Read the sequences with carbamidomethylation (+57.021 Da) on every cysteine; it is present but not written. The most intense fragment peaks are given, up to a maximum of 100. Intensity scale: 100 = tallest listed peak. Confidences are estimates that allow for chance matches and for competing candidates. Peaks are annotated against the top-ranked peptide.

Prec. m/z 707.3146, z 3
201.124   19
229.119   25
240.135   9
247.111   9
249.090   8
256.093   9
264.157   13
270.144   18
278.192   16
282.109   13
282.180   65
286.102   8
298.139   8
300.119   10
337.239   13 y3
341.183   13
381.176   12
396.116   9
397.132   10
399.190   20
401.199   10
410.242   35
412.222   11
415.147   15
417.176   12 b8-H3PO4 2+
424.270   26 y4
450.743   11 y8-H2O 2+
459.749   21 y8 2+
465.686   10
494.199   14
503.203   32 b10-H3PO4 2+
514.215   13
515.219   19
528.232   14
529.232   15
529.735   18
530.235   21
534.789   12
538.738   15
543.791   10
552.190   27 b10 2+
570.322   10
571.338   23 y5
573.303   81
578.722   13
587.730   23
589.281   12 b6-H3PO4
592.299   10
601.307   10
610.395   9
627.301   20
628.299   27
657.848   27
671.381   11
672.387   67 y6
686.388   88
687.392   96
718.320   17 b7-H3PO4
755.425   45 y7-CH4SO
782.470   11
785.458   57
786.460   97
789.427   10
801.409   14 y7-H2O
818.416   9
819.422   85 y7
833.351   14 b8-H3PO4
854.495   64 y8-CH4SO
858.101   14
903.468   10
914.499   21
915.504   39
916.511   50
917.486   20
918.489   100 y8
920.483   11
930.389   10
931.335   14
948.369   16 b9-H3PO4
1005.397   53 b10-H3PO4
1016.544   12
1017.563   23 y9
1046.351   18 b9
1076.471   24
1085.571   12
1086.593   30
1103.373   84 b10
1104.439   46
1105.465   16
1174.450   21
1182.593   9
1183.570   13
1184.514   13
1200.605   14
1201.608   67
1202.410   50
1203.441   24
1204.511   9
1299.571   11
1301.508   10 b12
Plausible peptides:
  AGDR[Label:13C(6)]NS[Phospho]EDDGVVM[Oxidation]TFSSVK[Label:2H(4)] (confidence 0.99)
Elemental formula: C76[13C]6H129[2H]4N24O37PS
Mass error: +2.1 ppm
Intensity explained: 32%
Bond coverage: 8 of 18
From protein: Protein AATF (AATF, Q9NY61)
Location: 198-216
Taxon: Homo sapiens
Measured neutral mass: 2118.922 Da
Stretches of unproven order: A1-D9, S17-K19

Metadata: Source organism: Homo sapiens. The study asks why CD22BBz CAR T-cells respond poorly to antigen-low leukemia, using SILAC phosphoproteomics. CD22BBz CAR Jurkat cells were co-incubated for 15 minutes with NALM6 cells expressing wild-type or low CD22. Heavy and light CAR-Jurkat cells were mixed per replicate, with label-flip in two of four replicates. Recorded for this sample: strain: Jurkat (CD22BBz CAR clone) co-incubated with NALM6; material: cells; time: 15 min co-incubation; extract: phosphopeptides (TiO2 and Fe-NTA enrichment); fraction: high pH fraction 5. Cleavage enzyme: trypsin. Fragmentation: HCD; instrument: Q Exactive HF-X.